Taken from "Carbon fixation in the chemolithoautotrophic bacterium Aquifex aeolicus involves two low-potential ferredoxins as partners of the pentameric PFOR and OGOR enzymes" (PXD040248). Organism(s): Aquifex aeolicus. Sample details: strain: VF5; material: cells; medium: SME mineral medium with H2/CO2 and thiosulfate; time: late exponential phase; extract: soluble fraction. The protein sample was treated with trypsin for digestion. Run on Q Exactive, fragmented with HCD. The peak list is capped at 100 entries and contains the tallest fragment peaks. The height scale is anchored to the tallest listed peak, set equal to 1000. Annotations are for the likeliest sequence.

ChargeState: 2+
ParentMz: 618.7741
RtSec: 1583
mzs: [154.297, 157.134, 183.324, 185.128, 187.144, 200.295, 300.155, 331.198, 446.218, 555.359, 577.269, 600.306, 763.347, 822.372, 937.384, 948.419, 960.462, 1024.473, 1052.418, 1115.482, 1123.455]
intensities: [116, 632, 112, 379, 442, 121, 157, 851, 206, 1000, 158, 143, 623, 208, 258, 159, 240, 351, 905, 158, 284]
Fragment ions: {"331.20": "y3 +PSK", "446.22": "y4 +D", "763.35": "y7 +SET", "937.38": "y8 +C[Propionamide]", "1052.42": "y9 +D", "1123.46": "y10 +A", "185.13": "b2 +LA", "300.16": "b3 +D", "157.13": "a2"}
Best match: LADC[Propionamide]SETDPSK [very likely]
PTMs: propionamide on C4; Elemental formula: C49H81N13O22S; Monoisotopic mass: 1235.5340 Da; Bonds covered: 6 of 10; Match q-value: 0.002; From protein: Type 2 topoisomerase subunit B (gyrB, O67137); Protein positions: 412-422; Organism: Aquifex aeolicus